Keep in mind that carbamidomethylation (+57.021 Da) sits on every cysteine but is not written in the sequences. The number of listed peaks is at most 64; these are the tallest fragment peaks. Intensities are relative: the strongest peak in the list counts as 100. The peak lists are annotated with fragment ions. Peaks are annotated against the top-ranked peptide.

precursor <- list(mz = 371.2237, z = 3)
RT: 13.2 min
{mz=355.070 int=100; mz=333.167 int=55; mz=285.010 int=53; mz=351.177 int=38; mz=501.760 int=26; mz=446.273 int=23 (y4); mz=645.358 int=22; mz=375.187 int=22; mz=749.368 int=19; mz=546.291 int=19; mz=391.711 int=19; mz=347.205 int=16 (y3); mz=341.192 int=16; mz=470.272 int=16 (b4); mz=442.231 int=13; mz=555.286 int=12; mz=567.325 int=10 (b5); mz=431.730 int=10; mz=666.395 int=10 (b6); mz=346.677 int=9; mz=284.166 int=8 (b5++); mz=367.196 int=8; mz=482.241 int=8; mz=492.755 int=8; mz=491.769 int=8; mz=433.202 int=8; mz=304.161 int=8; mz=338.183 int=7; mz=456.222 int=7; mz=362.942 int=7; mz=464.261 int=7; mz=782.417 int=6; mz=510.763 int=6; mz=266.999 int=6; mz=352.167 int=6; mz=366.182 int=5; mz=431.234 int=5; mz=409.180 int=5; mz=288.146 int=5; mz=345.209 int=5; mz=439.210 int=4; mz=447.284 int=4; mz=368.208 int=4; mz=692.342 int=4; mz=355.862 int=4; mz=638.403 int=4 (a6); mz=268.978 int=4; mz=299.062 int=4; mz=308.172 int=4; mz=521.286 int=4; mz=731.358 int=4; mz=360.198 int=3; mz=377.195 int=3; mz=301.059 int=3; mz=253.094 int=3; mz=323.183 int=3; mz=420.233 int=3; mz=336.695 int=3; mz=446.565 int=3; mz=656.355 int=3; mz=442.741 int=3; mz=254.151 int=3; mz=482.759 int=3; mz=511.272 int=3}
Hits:
1. LRAEPVVTAR	90%
Modifications: none; Formula: C48H86N16O14; Mass error: -1.5 ppm; Bond coverage: 4 of 9; Organism: Myxococcus xanthus; Measured neutral mass: 1110.649 Da
Probably mixed in: MVTHVIEER, charge 3, m/z 371.86; its peaks: y2 304.161, y3 433.202, y4 546.291, y5 645.358, y6 782.417

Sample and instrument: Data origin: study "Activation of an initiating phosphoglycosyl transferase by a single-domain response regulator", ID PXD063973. Material from Myxococcus xanthus DK 1622 was analysed. Sample details: strain: DK1622 background; material: cells. The digesting enzyme was trypsin. Tandem mass spectra were obtained on Orbitrap Exploris 480 by means of HCD fragmentation.